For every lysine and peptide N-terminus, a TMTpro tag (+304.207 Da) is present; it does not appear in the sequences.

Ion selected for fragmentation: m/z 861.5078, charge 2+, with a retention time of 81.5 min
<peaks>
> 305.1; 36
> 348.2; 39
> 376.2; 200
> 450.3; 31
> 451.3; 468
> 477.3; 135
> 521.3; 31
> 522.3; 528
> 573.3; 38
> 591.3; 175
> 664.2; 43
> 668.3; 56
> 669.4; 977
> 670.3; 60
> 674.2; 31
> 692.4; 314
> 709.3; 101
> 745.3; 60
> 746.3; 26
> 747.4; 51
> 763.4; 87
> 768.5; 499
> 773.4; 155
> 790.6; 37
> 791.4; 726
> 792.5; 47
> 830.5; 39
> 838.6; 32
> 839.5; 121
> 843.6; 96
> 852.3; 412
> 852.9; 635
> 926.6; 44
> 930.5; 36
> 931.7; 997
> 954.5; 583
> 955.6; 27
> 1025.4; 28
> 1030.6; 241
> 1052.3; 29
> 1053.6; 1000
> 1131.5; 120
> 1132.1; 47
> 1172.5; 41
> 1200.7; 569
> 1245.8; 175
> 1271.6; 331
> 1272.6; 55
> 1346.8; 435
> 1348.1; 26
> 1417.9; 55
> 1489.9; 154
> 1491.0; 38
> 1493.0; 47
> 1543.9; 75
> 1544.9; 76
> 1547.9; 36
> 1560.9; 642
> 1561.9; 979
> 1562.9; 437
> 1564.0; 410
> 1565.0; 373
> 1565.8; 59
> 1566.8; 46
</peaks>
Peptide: ATNTVYVFAK
Confidence in the match: 99%
Formula: C68[13C]14H130N14[15N]4O21
Calculated monoisotopic mass: 1721.0009 Da
Intensity explained: 66%
Bond coverage: 9 of 9
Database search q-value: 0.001
Protein: DNA-directed RNA polymerase II subunit RPB2 (Polr2b, Q8CFI7)
Position in protein: 201-210
Protein's organism: Mus musculus
Cleavage: one end was not made by the enzyme
Assignments: 1053.6 is b7, 931.7 is y5, 669.4 is y3, 791.4 is b5, 852.9 is p-H2O++, 954.5 is b6, 1200.7 is b8, 522.3 is y2, 768.5 is y4, 451.3 is y1, 1346.8 is y9, 1271.6 is b9, 692.4 is b4, 1030.6 is y6, 376.2 is b1, 591.3 is b3, 1245.8 is y8, 773.4 is b5-H2O, 477.3 is b2, 1131.5 is y7, 763.4 is a5, 670.3 is y3 13C, 1272.6 is b9 13C, 792.5 is b5 13C, 348.2 is a1, 573.3 is b3-H2O, 955.6 is b6 13C

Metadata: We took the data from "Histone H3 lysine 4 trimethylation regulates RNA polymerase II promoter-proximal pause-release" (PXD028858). The specimen is from Mus musculus. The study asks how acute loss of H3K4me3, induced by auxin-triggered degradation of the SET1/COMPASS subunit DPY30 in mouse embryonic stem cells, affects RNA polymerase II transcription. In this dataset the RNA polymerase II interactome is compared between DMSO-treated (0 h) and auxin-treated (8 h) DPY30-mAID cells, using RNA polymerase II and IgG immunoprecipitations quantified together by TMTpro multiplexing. Sample details: strain: E14 embryonic stem cells, DPY30-mAID; material: cells; extract: immunoprecipitate; mixed conditions: vehicle (DMSO) 0 h and auxin 8 h; anti-RNA polymerase II and IgG control pull-downs. The digestion used trypsin. Instrument used: Orbitrap Fusion Lumos. Fragmentation used: CID. Fragment tolerance: 0.5 m/z.